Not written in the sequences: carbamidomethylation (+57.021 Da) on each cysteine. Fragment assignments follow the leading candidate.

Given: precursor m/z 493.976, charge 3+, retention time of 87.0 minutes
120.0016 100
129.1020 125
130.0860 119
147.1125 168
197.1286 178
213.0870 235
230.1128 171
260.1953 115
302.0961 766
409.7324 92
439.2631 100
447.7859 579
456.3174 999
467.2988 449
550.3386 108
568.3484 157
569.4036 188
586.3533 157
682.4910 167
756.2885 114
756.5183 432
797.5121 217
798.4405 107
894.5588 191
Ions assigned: 147.1125 = y1 +K; 260.1953 = y2 +L; 456.3174 = y4 +PV; 569.4036 = y5 +L; 682.4910 = y6 +L; 797.5121 = y7 +D; 894.5588 = y8 +P; 447.7859 = y8 2+; 586.3533 = b6; 798.4405 = b8 +PD; 129.1020 = y1-H2O; 130.0860 = y1-NH3; 467.2988 = b5-H2O; 568.3484 = b6-H2O; 197.1286 = internal PV; 213.0870 = internal PD
Peptide call: KALATTPDLLPVLK
Confidence: firm
Modifications: none | Molecular formula: C69H122N16O19 | Theoretical neutral mass: 1478.9072 Da | Intensity explained: 69% | Cleavages seen: 7 of 13 | Species: Liquorilactobacillus hordei | Observed mass: 1478.906 Da

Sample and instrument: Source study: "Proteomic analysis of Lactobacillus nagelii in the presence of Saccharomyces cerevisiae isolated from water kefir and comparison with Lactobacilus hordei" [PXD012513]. Experimental condition: organism: Liquorilactobacillus hordei; strain: TMW 1.1822; material: whole culture cells; treatment: none (single culture); time: 10 hour; medium: water kefir medium. Enzymatic digestion was performed using trypsin. For these measurements the instrument was Q Exactive HF and fragmentation was done by HCD.